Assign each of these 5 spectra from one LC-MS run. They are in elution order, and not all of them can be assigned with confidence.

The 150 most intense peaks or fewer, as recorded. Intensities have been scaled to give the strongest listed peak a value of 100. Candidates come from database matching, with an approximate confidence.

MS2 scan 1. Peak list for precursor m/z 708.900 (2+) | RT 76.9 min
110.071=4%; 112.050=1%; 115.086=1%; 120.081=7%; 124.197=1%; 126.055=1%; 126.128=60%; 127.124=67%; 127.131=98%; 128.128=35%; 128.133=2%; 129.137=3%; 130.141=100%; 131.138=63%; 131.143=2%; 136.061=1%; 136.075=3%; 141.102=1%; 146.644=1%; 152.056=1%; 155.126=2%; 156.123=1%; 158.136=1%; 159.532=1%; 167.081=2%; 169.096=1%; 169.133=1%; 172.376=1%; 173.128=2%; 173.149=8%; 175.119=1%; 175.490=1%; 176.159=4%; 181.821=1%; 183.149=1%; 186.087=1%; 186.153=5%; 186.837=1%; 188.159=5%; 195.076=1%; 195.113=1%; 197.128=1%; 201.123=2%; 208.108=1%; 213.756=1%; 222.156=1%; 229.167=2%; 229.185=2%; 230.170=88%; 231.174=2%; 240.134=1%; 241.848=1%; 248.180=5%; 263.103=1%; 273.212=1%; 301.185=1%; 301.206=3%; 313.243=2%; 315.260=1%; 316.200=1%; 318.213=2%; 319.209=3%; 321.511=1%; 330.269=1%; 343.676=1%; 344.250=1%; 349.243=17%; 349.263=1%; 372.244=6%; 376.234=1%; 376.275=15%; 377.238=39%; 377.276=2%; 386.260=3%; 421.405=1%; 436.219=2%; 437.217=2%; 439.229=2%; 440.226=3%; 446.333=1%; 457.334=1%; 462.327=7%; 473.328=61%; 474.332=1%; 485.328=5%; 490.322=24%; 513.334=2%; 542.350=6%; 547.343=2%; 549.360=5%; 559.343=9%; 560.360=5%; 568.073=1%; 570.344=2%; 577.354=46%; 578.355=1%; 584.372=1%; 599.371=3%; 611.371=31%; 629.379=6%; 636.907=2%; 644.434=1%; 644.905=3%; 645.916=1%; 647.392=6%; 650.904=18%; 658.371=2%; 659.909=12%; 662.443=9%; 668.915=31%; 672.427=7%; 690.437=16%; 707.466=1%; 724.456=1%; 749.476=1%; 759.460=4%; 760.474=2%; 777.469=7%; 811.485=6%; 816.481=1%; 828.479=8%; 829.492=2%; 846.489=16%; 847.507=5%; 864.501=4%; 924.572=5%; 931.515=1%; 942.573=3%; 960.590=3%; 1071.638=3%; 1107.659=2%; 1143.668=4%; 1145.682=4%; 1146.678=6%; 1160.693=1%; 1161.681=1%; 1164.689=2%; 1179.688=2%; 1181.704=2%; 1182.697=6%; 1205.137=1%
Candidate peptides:
- (+229.16)-FLSISS(+79.97)PK(+229.16) [0.80]
- (+229.16)-FLSIS(+79.97)SPK(+229.16) [0.15]
Matched peaks for the first candidate: F immonium 120.081 | reporter ion 126.128 | reporter ion 127.124 | reporter ion 127.131 | reporter ion 128.128 | reporter ion 128.133 | reporter ion 129.137 | reporter ion 130.141 | reporter ion 131.138 | reporter ion 131.143 | int(LS-CO) 173.128 | int(LS) 201.123 | cleaved tag 230.170 | cleaved tag isotope 231.174 | a1+ 349.243 | y1+ 376.275 | b1+ 377.238 | y1+ isotope 377.276 | a2+ 462.327 | y2+ 473.328 | y2+ isotope 474.332 | b2+ 490.322 | y3-H3PO4+ 542.350 | a3+ 549.360 | b3-H2O+ 559.343 | b3+ 577.354 | b3+ isotope 578.355 | y4-H3PO4+ 629.379 | precursor-H3PO4++ 659.909 | a4+ 662.443 | b4-H2O+ 672.427 | b4+ 690.437 | a5+ 749.476 | b5-H2O+ 759.460 | b5+ 777.469 | b6-H3PO4+ 846.489 | y7-H3PO4+ 942.573

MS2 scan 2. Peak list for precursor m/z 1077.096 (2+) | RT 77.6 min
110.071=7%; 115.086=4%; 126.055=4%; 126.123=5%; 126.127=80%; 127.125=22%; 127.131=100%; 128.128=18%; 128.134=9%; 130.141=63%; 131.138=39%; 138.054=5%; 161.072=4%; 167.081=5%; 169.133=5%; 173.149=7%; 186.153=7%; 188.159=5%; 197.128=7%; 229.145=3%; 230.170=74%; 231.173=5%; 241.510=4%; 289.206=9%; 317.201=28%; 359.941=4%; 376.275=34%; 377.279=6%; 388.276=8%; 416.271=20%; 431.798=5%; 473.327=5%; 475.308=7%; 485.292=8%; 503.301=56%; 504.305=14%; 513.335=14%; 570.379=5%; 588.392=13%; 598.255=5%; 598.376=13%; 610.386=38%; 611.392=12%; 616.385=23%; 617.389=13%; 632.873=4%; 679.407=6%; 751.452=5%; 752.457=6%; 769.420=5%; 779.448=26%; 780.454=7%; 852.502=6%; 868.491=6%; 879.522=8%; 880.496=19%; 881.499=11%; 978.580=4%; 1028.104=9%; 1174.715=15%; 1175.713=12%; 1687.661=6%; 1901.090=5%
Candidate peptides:
- (+229.16)-SVSIYTPVVSLS(+79.97)PHK(+229.16) isolated at M+1 [0.98]
Matched peaks: H immonium 110.071 | reporter ion 126.123 | reporter ion 126.127 | reporter ion 127.125 | reporter ion 127.131 | reporter ion 128.128 | reporter ion 128.134 | reporter ion 130.141 | reporter ion 131.138 | int(PV-CO) 169.133 | int(PV) 197.128 | cleaved tag 230.170 | cleaved tag isotope 231.173 | a1+ 289.206 | b1+ 317.201 | y1+ 376.275 | y1+ isotope 377.279 | a2+ 388.276 | b2+ 416.271 | a3+ 475.308 | b3-H2O+ 485.292 | b3+ 503.301 | b3+ isotope 504.305 | y2+ 513.335 | a4+ 588.392 | b4-H2O+ 598.376 | y3+ 610.386 | y3+ isotope 611.392 | b4+ 616.385 | b4+ isotope 617.389 | y4-H3PO4+ 679.407 | a5+ 751.452 | a5+ isotope 752.457 | b5+ 779.448 | b5+ isotope 780.454 | a6+ 852.502 | y6-H3PO4+ 879.522 | b6+ 880.496 | b6+ isotope 881.499 | y9-H3PO4+ 1174.715 | y9-H3PO4+ isotope 1175.713

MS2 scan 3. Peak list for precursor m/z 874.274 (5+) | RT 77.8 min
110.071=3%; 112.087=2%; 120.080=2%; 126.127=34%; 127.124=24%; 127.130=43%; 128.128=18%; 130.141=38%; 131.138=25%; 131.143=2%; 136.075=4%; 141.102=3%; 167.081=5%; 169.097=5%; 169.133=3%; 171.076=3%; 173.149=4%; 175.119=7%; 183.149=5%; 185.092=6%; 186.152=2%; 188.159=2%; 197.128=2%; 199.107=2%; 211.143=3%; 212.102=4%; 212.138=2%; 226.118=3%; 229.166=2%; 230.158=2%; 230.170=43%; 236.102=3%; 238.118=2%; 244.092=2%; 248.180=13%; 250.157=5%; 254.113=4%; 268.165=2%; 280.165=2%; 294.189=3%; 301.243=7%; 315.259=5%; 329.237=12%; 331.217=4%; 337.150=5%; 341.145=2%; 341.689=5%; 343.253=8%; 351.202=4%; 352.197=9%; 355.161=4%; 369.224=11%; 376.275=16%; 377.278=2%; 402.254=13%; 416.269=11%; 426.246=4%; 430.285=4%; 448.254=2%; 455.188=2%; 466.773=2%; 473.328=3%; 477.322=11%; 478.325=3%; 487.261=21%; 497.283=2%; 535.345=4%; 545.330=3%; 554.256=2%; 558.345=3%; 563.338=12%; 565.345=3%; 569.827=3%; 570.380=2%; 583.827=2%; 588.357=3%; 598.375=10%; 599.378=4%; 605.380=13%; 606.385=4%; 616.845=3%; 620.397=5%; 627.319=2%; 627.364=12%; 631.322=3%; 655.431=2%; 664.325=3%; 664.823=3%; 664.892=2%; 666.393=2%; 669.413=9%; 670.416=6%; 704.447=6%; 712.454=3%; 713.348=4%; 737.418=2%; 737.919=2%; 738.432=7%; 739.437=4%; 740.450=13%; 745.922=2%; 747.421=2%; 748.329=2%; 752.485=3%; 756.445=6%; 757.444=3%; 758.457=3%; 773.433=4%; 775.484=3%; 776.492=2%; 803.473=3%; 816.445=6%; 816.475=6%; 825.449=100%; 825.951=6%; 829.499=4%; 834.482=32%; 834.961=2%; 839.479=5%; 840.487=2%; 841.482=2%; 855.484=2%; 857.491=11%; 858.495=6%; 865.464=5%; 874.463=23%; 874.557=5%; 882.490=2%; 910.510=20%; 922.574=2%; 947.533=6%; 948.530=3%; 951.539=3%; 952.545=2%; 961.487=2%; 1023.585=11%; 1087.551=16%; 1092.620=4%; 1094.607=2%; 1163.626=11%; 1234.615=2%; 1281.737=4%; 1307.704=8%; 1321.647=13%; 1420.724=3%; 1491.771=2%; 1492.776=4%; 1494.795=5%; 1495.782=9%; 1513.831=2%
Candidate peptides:
- (+229.16)-TAPVASTPSSTPIPALS(+79.97)PPTK(+229.16)VPEPNENVGDAVQTK(+229.16) isolated at M+2 [0.35]
- (+229.16)-TAPVASTPSST(+79.97)PIPALSPPTK(+229.16)VPEPNENVGDAVQTK(+229.16) isolated at M+2 [0.25]
- (+229.16)-TAPVASTPS(+79.97)STPIPALSPPTK(+229.16)VPEPNENVGDAVQTK(+229.16) isolated at M+2 [0.10]
- (+229.16)-TAPVASTPSS(+79.97)TPIPALSPPTK(+229.16)VPEPNENVGDAVQTK(+229.16) isolated at M+2 [0.10]
- another sequence or form [0.20]
Matched peaks for the first candidate: reporter ion 126.127 | reporter ion 127.124 | reporter ion 127.130 | reporter ion 128.128 | reporter ion 130.141 | reporter ion 131.138 | reporter ion 131.143 | y2-H2O++ 230.158 | cleaved tag 230.170 | y3-H2O++ 294.189 | b1+ 331.217 | y1+ 376.275 | y1+ isotope 377.278 | b2+ 402.254 | y2+ 477.322 | y2+ isotope 478.325 | a4+ 570.380 | y3-NH3+ 588.357 | b4+ 598.375 | b4+ isotope 599.378 | y3+ 605.380 | y3+ isotope 606.385 | b5+ 669.413 | b5+ isotope 670.416 | y4+ 704.447 | b6-H2O+ 738.432 | b6-H2O+ isotope 739.437 | b6+ 756.445 | b6+ isotope 757.444 | y5-NH3+ 758.457 | y5+ 775.484 | y5+ isotope 776.492 | a7+ 829.499 | b7-H2O+ 839.479 | b7-H2O+ isotope 840.487 | b7+ 857.491 | b7+ isotope 858.495 | y7+ 947.533 | y7+ isotope 948.530

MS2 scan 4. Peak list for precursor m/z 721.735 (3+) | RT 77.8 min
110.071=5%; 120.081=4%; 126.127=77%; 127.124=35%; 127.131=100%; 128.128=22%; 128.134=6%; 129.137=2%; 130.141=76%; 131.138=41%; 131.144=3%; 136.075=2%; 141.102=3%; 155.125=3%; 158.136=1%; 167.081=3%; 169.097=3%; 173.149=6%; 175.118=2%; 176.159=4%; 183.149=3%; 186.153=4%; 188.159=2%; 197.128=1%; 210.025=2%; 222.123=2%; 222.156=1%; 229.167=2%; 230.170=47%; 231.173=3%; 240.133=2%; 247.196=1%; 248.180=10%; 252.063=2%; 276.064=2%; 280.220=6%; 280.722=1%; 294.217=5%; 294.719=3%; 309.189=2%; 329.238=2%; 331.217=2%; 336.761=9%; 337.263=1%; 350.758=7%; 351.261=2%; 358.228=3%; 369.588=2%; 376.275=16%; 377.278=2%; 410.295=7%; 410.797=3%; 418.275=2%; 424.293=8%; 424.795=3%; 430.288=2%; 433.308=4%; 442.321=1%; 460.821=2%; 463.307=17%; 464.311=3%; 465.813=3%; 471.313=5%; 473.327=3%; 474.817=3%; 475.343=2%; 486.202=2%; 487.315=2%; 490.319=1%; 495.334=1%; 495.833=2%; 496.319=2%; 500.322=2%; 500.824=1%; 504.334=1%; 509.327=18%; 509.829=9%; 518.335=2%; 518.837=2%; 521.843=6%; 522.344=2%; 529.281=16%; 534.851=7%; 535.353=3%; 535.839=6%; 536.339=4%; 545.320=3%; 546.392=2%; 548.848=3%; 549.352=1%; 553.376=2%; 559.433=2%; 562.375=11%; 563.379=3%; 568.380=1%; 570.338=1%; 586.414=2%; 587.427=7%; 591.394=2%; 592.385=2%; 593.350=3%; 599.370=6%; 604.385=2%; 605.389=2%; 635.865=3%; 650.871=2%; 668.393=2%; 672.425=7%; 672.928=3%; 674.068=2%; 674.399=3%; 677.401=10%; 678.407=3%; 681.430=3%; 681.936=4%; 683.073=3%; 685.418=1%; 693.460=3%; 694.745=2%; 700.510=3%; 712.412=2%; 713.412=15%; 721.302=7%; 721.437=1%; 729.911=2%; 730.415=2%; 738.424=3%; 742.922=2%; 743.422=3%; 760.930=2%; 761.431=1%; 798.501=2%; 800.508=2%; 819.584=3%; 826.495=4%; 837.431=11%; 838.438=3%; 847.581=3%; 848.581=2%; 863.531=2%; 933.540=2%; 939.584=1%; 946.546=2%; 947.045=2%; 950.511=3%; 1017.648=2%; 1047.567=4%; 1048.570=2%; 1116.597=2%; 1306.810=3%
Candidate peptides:
- (+229.16)-K(+229.16)LFTS(+79.97)PLC(+57.02)DVSK(+229.16) isolated at M+1 [0.95]
Matched peaks: F immonium 120.081 | reporter ion 126.127 | reporter ion 127.124 | reporter ion 127.131 | reporter ion 128.128 | reporter ion 128.134 | reporter ion 129.137 | reporter ion 130.141 | reporter ion 131.138 | reporter ion 131.144 | cleaved tag 230.170 | cleaved tag isotope 231.173 | b1++ 294.217 | b1++ isotope 294.719 | b2++ 350.758 | b2++ isotope 351.261 | y1+ 376.275 | y1+ isotope 377.278 | b3++ 424.293 | b3++ isotope 424.795 | y2+ 463.307 | y2+ isotope 464.311 | b4-H2O++ 465.813 | b4++ 474.817 | int(PLC(+57.02)D) 486.202 | b5-H3PO4++ 509.327 | b5-H3PO4++ isotope 509.829 | a1+ 559.433 | y3+ 562.375 | y3+ isotope 563.379 | b1+ 587.427 | y4+ 677.401 | y4+ isotope 678.407 | b2+ 700.510 | a3+ 819.584 | y5+ 837.431 | y5+ isotope 838.438 | b3+ 847.581 | b3+ isotope 848.581 | y6+ 950.511 | b5-H3PO4+ 1017.648 | y7+ 1047.567 | y7+ isotope 1048.570 | y8-H3PO4+ 1116.597

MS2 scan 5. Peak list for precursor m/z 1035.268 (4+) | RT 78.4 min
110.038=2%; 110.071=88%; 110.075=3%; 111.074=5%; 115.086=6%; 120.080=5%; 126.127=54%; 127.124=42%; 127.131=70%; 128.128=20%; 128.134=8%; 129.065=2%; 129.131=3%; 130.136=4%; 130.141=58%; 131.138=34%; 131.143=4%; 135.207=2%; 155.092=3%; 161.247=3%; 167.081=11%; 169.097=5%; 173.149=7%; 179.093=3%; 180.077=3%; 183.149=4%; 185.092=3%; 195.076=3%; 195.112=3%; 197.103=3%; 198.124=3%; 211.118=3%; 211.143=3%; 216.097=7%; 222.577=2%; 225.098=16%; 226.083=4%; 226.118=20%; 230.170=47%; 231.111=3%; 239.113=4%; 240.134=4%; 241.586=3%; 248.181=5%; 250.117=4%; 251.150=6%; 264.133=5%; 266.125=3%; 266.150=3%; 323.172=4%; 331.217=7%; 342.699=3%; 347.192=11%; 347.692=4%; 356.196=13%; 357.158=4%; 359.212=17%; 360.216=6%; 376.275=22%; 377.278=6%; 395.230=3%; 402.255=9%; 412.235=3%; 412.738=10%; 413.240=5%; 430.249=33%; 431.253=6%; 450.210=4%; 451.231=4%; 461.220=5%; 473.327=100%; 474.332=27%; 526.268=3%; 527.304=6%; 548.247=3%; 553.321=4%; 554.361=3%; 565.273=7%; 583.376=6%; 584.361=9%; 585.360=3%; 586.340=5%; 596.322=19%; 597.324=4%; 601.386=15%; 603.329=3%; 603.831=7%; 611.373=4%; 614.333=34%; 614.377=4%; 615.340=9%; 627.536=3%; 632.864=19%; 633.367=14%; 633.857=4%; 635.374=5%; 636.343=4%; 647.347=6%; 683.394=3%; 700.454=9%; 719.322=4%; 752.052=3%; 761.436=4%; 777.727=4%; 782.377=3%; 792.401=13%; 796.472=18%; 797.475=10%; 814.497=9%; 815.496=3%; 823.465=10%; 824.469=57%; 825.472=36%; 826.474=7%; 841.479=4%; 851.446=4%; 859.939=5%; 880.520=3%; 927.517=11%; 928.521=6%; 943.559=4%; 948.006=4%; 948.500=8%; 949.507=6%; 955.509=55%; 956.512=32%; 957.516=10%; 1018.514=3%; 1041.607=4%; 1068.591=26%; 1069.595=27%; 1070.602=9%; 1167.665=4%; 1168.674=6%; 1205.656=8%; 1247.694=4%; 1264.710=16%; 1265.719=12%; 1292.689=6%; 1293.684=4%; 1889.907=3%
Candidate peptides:
- (+229.16)-EAPSPLMIHSPQMSQFQSLTHQS(+79.97)PPQQNVQPK(+229.16) isolated at M+2 [0.50]
- (+229.16)-EAPSPLMIHSPQMS(+79.97)QFQSLTHQSPPQQNVQPK(+229.16) isolated at M+2 [0.15]
- (+229.16)-EAPSPLMIHSPQMSQFQS(+79.97)LTHQSPPQQNVQPK(+229.16) isolated at M+2 [0.15]
- (+229.16)-EAPSPLMIHSPQMSQFQSLT(+79.97)HQSPPQQNVQPK(+229.16) isolated at M+2 [0.10]
Matched peaks for the first candidate: H immonium 110.071 | H immonium isotope 111.074 | F immonium 120.080 | reporter ion 126.127 | reporter ion 127.124 | reporter ion 127.131 | reporter ion 128.128 | reporter ion 128.134 | reporter ion 129.131 | reporter ion 130.136 | reporter ion 130.141 | reporter ion 131.138 | reporter ion 131.143 | int(PS-H2O) 167.081 | int(AP) 169.097 | int(PL-CO) 183.149 | int(PS) 185.092 | int(PP) 195.112 | int(HS-CO) 197.103 | int(PQ-CO) 198.124 | int(TH-CO) 211.118 | int(PL) 211.143 | int(SQ) 216.097 | int(HS) 225.098 | int(PQ) 226.118 | cleaved tag 230.170 | int(TH) 239.113 | int(IH) 251.150 | int(HQ) 266.125 | int(PPQ) 323.172 | a1+ 331.217 | int(PQM) 357.158 | b1+ 359.212 | b1+ isotope 360.216 | y1+ 376.275 | y1+ isotope 377.278 | int(PSPL) 395.230 | a2+ 402.255 | b2-H2O+ 412.235 | b2+ 430.249 | b2+ isotope 431.253 | int(HSPQ) 450.210 | int(PPQQ) 451.231 | y2+ 473.327 | y2+ isotope 474.332 | int(PSPLM) 526.268 | b3+ 527.304 | int(PPQQN) 565.273 | y3-H2O+ 583.376 | y3-NH3+ 584.361 | y3-NH3+ isotope 585.360 | a4+ 586.340 | b4-H2O+ 596.322 | b4-H2O+ isotope 597.324 | y3+ 601.386 | b9++ 603.329 | b9++ isotope 603.831 | b4+ 614.333 | b4+ isotope 615.340 | y9++ 632.864 | y9++ isotope 633.367 | y4+ 700.454 | a6+ 796.472 | a6+ isotope 797.475 | y5+ 814.497 | y5+ isotope 815.496 | b6+ 824.469 | b6+ isotope 825.472 | b6+ 2nd isotope 826.474 | a7+ 927.517 | a7+ isotope 928.521 | b7+ 955.509 | b7+ isotope 956.512 | b7+ 2nd isotope 957.516 | b8+ 1068.591 | b8+ isotope 1069.595 | b8+ 2nd isotope 1070.602 | y8+ 1167.665 | y8+ isotope 1168.674 | b9+ 1205.656 | y9-NH3+ 1247.694 | y9+ 1264.710 | y9+ isotope 1265.719 | b10+ 1292.689 | b10+ isotope 1293.684

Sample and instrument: The sample was prepared from Homo sapiens. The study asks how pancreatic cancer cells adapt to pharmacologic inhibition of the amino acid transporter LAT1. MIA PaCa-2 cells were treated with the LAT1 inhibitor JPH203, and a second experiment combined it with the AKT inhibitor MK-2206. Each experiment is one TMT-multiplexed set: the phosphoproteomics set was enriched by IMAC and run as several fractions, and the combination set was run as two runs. The proteins underwent trypsin digestion. MS instrument: Q Exactive.